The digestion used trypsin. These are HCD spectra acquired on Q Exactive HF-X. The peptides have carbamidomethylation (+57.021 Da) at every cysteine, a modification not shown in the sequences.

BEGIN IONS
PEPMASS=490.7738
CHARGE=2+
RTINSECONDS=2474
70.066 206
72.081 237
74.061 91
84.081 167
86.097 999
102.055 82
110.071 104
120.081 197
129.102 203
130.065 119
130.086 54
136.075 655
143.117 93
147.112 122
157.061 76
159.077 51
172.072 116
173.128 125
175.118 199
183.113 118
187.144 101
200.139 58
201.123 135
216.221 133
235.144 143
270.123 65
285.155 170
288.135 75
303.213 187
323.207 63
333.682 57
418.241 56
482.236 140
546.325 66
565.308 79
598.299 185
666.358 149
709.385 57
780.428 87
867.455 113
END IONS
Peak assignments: y1+ +K 147.112; y6+ 546.325; y7+ +Y 709.385; y8+ +A 780.428; y9+ +S 867.455; b2+ +IS 201.123; y1-H2O+ 129.102; y1-NH3+ 130.086; b2-H2O+ 183.113; a2+ 173.128; SA internal 159.077; immonium K-NH3 84.081; immonium L/I 86.097; immonium Y 136.075
Sequence: ISAYAASGLK
Est. probability: 99%
Also possible: none
Modified residues: none
Molecular formula: C44H73N11O14
Calculated mass: 979.5338 Da
Error: -0.8 ppm
Explained intensity: 48%
Backbone bonds with an ion: 5 of 9
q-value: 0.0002
Observed mass: 979.533 Da
Residues whose order the peaks leave open: A5-L9